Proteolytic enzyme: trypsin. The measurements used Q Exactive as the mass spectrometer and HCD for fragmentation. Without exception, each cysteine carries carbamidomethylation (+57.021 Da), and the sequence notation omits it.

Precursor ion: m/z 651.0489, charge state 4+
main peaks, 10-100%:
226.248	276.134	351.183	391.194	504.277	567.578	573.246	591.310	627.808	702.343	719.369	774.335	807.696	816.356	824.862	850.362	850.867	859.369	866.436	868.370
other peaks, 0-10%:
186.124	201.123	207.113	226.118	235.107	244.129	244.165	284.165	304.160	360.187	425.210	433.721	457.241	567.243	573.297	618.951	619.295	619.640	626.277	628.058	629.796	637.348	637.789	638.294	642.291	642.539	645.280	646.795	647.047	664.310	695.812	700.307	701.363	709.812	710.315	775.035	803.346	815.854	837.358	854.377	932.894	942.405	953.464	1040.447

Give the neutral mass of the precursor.
Applying (m/z − 1.00728) × 4 yields 2600.166 Da.

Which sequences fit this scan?
DKNVYEIHQMCETSFQSISER - 0.99

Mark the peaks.
y2 +ER (304.160), y3 +S (391.194), y4 +I (504.277), y5 +S (591.310), y6 +Q (719.369), y6(2+) (360.187), y7 +F (866.436), y7(2+) (433.721), y8 +S (953.464), b2 +DK (244.129), b4 +NV (457.241), b10(2+) (629.796), b11(2+) +C (709.812), b12(2+) +E (774.335), b13(2+) +T (824.862), b14(2+) +S (868.370), y5-18 (573.297), y6-18 (701.363), y6-17 (702.343), y6-18(2+) (351.183), y7-17(2+) (425.210), b2-18 (226.118), b13-18(2+) (815.854), b14-18(2+) (859.369), b15-18(2+) (932.894), b17-18(2+) (1040.447), parent-17(4+) (646.795), internal SI (201.123), internal SF-28 (207.113), internal SF (235.107), internal FQ (276.134), parent-17(4+) isotope (647.047), b11(2+) isotope (710.315), b13-18(2+) isotope (816.356)

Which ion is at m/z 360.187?
m/z 360.187, ion y6(2+), the last 6 residues (QSISER), charge 2+.